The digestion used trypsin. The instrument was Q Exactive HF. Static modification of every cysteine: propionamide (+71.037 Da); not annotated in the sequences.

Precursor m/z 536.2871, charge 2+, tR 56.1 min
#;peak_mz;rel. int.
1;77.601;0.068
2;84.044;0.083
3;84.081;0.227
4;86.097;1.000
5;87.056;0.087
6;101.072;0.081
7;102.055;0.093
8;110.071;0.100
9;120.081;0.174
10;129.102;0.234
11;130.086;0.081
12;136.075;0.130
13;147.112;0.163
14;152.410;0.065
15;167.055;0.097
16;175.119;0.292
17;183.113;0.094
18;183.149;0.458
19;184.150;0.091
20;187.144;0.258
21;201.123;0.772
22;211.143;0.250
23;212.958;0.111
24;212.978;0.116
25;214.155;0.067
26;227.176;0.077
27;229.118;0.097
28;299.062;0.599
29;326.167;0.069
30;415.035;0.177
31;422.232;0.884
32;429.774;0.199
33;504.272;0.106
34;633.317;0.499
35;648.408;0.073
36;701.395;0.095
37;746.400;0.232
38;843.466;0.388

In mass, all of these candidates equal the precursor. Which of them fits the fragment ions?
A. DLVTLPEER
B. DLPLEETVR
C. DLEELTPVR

Which one? B, DLPLEETVR. Per candidate, the matched b and y ions number 4 for A, 8 for B and 4 for C.

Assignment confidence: almost certain
Matched peaks: 86.097 (Imm-L/I); 422.232 (y7++); 201.123 (a2); 633.317 (y5); 183.149 (int LP-CO); 843.466 (y7); 175.119 (y1); 211.143 (int LP); 746.400 (y6); 504.272 (y4); 229.118 (b2); 102.055 (Imm-E); 84.044 (Imm-E-H2O); 326.167 (b3)